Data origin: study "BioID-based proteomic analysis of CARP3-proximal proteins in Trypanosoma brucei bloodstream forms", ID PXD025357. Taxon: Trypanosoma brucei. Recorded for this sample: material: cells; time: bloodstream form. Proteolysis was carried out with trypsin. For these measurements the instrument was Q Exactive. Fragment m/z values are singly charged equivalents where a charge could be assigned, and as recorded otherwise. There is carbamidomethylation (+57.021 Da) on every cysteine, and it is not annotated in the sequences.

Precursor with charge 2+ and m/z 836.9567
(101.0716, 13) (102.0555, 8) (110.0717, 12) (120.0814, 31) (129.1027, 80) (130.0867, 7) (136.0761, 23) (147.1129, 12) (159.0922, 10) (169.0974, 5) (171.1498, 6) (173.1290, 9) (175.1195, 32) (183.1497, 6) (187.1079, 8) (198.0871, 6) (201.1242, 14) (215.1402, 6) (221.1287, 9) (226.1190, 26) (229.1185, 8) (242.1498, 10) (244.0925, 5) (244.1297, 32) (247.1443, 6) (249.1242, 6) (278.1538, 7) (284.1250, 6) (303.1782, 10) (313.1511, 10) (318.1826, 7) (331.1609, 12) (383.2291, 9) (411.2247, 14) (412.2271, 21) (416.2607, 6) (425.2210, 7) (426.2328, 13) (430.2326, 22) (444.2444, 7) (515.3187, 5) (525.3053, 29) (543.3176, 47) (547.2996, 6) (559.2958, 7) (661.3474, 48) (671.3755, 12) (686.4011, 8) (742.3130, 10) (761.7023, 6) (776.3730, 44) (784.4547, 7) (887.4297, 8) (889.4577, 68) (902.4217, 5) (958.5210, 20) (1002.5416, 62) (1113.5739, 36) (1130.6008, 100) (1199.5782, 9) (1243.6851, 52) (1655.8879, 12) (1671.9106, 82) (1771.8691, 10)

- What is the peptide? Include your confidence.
  VSDKIQLLDNMLQR 0.99

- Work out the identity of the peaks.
  - y(1), 175.1195
- y(2), 303.1782
- y(3), 416.2607
- y(4), 547.2996
- y(5), 661.3474
- y(6), 776.3730
- y(7), 889.4577
- y(8), 1002.5416
- y(9), 1130.6008
- y(10), 1243.6851
- y(11)^2+, 686.4011
- b(2), 187.1079
- b(4), 430.2326
- b(5), 543.3176
- b(6), 671.3755
- b(7), 784.4547
- y(9)-NH3, 1113.5739
- b(2)-H2O, 169.0974
- b(3)-H2O, 284.1250
- b(5)-H2O, 525.3053
- a(5), 515.3187
- int LD-CO, 201.1242
- int LD, 229.1185
- int IQ, 242.1498
- int DK, 244.1297
- int SDK-H2O, 313.1511
- int SDK, 331.1609
- int SDKI, 444.2444
- Q immonium, 101.0716